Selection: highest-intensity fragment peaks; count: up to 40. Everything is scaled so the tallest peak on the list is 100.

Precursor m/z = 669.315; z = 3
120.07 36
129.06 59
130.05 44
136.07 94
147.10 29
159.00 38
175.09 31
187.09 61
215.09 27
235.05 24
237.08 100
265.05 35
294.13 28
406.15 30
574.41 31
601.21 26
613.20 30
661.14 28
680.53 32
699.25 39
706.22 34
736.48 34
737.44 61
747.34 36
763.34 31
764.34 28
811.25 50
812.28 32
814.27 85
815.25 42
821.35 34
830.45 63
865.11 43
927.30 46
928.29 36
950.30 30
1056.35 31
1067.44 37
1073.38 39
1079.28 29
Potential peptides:
  TLKEEYGEEIDFEEFK (very strong, 99%)
PTMs: none
Elemental formula: C91H132N18O33
Monoisotopic mass: 2004.9204 Da
Bond coverage: 9 of 15
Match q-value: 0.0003
Protein match: EF-hand domain-containing protein (A0A913YRM7)
Position in protein: 57-72
Protein's organism: Exaiptasia diaphana
Neutral mass: 2004.923 Da
Order not shown by the fragments: T1-L2, K3-E5, Y6-G7, F12-E14
Matched peaks: {"y1": 147.10, "y2": 294.13, "y5": 699.25, "y6": 814.27, "y7": 927.30, "y8": 1056.35, "b2": 215.09, "b5": 601.21, "b7": 821.35, "b8": 950.30, "b9": 1079.28, "y1-H2O": 129.06, "y3-NH3": 406.15, "a2": 187.09, "F immonium": 120.07, "Y immonium": 136.07, "y6 isotope": 815.25}

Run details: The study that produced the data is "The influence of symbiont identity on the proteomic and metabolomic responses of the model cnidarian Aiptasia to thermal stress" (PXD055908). The sample was taken from Exaiptasia diaphana. Protein cleavage by trypsin. The fragmentation method was HCD, and the measurements were made on Orbitrap Fusion Lumos. Fragment m/z values are accurate only to about 0.5.